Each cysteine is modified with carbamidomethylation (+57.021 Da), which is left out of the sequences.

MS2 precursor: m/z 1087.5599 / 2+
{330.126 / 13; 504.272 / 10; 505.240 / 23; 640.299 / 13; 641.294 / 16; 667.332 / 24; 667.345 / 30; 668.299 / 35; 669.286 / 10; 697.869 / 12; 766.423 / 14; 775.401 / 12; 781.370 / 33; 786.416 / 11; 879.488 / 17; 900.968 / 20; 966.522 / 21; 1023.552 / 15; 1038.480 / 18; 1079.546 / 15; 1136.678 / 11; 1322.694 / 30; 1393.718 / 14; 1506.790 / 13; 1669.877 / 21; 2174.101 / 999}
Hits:
1. VFEEYLAGELGSLVYKDNK	very high, 99%
Modified residues: none
Molecular formula: C100H152N22O32
Cleavages seen: 11 of 18
Precursor neutral mass: 2173.105 Da
Stretches of unproven order: V1-E4, G8-E9, K16-K19
Explained peaks: y4 at 504.272, a5 at 640.299, y5 at 667.345, b5 at 668.299, y6 at 766.423, b6 at 781.370, y7 at 879.488, y8 at 966.522, y9 at 1023.552, b9 at 1038.480, y12 at 1322.694, y13 at 1393.718, y14 at 1506.790, y15 at 1669.877, prec at 2174.101

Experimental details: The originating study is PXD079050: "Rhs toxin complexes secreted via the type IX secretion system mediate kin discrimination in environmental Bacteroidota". The origin of the sample is Chryseobacterium nematophagum. Recorded for this sample: material: culture supernatant (secreted proteins); genotype: wild type; time: overnight culture; extract: TCA precipitation. Digestion was done with trypsin. These spectra were measured on timsTOF HT.